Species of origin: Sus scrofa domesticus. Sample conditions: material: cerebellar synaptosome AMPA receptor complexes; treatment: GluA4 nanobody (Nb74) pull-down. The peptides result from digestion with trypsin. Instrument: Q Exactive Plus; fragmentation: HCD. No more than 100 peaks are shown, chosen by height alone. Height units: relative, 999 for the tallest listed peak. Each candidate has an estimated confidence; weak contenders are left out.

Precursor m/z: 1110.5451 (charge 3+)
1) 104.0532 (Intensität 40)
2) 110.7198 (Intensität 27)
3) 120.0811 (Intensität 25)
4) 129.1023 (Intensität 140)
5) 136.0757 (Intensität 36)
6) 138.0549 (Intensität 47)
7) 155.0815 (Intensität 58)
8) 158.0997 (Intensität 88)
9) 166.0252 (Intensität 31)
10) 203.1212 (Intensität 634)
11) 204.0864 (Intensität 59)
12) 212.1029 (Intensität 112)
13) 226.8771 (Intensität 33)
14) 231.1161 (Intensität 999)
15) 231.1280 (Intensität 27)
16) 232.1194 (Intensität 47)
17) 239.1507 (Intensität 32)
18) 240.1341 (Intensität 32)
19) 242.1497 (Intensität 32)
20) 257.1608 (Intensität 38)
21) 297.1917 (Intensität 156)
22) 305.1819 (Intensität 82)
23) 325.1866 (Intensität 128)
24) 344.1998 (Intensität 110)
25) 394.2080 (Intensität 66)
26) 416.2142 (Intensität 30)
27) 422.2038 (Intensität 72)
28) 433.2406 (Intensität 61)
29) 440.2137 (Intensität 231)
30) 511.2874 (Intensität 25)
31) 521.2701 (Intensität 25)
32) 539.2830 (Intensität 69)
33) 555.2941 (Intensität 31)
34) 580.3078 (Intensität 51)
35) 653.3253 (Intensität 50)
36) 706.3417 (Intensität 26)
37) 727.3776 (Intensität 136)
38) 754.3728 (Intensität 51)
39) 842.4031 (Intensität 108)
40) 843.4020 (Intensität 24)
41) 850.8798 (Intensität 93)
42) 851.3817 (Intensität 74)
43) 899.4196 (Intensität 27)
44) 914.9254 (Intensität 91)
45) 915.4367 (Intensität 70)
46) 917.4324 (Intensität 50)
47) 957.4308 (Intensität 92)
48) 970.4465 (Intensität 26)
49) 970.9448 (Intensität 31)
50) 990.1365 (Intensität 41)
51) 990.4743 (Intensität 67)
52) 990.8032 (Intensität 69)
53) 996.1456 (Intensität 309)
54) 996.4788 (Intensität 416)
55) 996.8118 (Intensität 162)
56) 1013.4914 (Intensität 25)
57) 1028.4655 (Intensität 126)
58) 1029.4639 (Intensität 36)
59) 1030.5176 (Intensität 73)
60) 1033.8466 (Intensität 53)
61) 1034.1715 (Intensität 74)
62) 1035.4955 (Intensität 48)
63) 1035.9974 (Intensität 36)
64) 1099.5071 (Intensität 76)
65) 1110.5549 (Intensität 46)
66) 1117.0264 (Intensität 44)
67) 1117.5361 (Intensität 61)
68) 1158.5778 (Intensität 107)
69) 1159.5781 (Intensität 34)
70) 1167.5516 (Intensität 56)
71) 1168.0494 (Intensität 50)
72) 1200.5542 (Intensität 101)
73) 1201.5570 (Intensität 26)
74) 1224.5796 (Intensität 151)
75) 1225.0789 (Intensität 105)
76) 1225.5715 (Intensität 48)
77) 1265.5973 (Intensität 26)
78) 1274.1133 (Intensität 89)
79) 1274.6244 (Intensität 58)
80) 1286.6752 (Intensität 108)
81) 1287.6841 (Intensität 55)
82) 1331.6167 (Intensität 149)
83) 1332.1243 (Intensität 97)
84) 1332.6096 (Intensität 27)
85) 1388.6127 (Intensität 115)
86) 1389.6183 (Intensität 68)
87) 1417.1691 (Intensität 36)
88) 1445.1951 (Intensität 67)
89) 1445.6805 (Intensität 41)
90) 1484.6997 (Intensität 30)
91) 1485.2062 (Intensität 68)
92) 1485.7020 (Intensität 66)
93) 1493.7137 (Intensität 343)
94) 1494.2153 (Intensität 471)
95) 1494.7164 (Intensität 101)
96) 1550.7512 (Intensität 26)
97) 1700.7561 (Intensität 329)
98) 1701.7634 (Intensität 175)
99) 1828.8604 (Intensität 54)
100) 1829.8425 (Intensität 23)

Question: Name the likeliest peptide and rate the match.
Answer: MVIPGGIDVNTYLQKPSQGMTAADDFFQGTK
ID confidence: 0.99

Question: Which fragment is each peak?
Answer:
b2 231.12
a2 203.12
y28^2 iso1 1494.22
y28^3 iso1 996.48
y28^2 1493.71
y16 1700.76
y28^3 996.15
internal PGGID 440.21
y16 iso1 1701.76
y28^3 iso2 996.81
y22^2 1224.58
y1-H2O 129.10
y6 727.38
internal IPGG 325.19
y9 1028.47
y13 1388.61
internal PGG 212.10
b3 344.20
y7 842.40
y22^2 iso1 1225.08
y11 1200.55
y28^2 iso2 1494.72
y16^2 850.88
y8 957.43
y17^2 914.93
y23^2 1274.11
y3 305.18
y10 1099.51
y16^2 iso1 851.38
internal PGGIDV 539.28
y28-NH3^2 1485.21
y13 iso1 1389.62
y27^2 1445.20
y28-NH3^2 iso1 1485.70
y20^2 iso1 1117.54
y4 433.24
y23^2 iso1 1274.62
internal PG 155.08
y21^2 1167.55
y17 1828.86
y29^3 1033.85
y5 580.31
y21^2 iso1 1168.05
y22^2 iso2 1225.57
y19^2 1035.50
b2 iso1 232.12
y20^2 1117.03
immonium M 104.05
internal QK 257.16
y9 iso1 1029.46
y19^2 iso1 1036.00
immonium Y 136.08
internal LQ 242.15
b6 555.29
y18-NH3^2 iso1 970.94
y4-NH3 416.21
y28-H2O^2 1484.70
y23-NH3^2 1265.60
y11 iso1 1201.56
y18-NH3^2 970.45
immonium F 120.08
y7 iso1 843.40